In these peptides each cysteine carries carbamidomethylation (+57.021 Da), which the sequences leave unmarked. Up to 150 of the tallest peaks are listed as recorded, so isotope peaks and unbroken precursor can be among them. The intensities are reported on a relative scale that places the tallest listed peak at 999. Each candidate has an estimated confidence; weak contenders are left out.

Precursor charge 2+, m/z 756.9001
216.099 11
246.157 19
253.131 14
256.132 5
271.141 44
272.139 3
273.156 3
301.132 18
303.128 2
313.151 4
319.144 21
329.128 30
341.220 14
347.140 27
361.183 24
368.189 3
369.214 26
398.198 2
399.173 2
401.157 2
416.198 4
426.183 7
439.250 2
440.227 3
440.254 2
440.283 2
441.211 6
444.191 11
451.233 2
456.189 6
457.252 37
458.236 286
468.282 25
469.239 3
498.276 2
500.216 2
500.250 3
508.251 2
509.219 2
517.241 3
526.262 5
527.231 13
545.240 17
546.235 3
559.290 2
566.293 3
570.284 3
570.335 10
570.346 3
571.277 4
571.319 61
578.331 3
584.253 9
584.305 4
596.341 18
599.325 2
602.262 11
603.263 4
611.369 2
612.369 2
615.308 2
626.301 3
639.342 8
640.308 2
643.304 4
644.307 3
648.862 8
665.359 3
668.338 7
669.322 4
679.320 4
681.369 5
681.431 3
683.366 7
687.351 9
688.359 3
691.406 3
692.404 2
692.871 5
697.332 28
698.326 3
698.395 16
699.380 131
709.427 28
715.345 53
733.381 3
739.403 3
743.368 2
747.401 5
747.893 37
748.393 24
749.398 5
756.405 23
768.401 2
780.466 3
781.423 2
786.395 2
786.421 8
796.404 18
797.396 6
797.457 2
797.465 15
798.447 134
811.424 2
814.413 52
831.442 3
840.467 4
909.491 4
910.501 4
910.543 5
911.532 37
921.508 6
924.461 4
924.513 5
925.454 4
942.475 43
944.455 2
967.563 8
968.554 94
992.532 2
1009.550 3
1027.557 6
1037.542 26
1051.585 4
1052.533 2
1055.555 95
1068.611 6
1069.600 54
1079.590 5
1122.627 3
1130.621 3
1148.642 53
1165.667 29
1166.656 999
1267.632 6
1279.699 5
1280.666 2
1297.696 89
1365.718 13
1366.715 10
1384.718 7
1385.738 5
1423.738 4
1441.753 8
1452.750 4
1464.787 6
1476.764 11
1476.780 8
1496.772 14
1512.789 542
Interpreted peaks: b3 (216.099) | y2 (246.157) | a4 (319.144) | b4-18 (329.128) | int LVQ (341.220) | b4 (347.140) | y3 (361.183) | int PTGL (369.214) | a5 (416.198) | b5-18 (426.183) | y4-18 (440.227) | y4-17 (441.211) | b5 (444.191) | y4 (458.236) | int PTGLV (468.282) | a6 (517.241) | b6-18 (527.231) | b6 (545.240) | y5 (571.319) | b7-18 (584.253) | int PTGLVQ (596.341) | b7 (602.262) | b7 13C (603.263) | a8 (687.351) | a8 13C (688.359) | y13^2 (692.871) | b8-18 (697.332) | y6 (699.380) | b8 (715.345) | parent-18^2 (747.893) | parent-18^2 13C (748.393) | y7-17 (781.423) | a9 (786.421) | b9-18 (796.404) | y7 (798.447) | b9 (814.413) | y8 (911.532) | b10-18 (924.461) | b10 (942.475) | y9 (968.554) | a11 (1027.557) | b11-18 (1037.542) | y10-18 (1051.585) | b11 (1055.555) | y10 (1069.600) | y11-18 (1148.642) | y11 (1166.656) | b13 (1267.632) | y12-17 (1280.666) | y12 (1297.696) | y13 (1384.718) | y14-18 (1423.738) | y14 (1441.753) | parent (1512.789)
Rank 1: AGSMPTGLVQIPN[+0.9840]AR
Confidence: almost certain
Precursor mass error: +6.0 ppm | Bonds covered: 13 of 14 | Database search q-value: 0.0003 | Precursor neutral mass: 1511.786 Da | Residues the ladder does not order: A14-R15

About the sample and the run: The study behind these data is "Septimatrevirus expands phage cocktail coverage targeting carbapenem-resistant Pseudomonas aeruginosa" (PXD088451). Protein digestion was performed with trypsin. Mass spectrometer used: timsTOF HT.